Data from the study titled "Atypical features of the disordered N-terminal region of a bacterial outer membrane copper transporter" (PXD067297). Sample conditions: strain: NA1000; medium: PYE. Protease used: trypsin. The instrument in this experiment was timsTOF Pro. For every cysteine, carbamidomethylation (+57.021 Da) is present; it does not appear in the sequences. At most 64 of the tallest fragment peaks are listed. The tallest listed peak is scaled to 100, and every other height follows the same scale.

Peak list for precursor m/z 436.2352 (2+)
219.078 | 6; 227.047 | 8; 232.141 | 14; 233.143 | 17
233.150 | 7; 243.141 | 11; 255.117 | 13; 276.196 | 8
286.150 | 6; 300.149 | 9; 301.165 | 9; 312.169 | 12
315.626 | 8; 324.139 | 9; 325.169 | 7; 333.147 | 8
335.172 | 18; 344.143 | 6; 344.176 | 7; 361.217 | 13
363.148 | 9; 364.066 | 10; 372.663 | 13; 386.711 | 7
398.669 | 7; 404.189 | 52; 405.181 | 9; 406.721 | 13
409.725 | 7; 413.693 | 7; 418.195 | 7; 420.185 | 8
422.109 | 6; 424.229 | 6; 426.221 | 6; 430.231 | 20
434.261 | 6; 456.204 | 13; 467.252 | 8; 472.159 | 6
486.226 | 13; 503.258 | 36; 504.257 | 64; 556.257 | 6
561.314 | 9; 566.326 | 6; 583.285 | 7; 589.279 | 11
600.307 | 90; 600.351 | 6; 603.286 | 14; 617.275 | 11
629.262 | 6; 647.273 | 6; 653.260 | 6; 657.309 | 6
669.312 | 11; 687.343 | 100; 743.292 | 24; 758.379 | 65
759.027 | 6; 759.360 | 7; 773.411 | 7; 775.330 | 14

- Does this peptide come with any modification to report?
  Modifications to report: none.

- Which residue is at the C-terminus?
  Arginine [R].

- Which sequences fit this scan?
  1) IASPVGDGR 99%

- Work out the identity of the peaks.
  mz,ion
232.14,y2
335.17,y7-H2O^2+
344.18,y7^2+
404.19,y4
486.23,y5-NH3
503.26,y5
583.29,y6-NH3
600.31,y6
687.34,y7
758.38,y8

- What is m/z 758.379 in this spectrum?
  The m/z 758.379 peak is y8, meaning the last 8 residues (ASPVGDGR), charge 1+.

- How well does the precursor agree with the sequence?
  The deviation from the calculated m/z of 436.2352 is -0.1 ppm.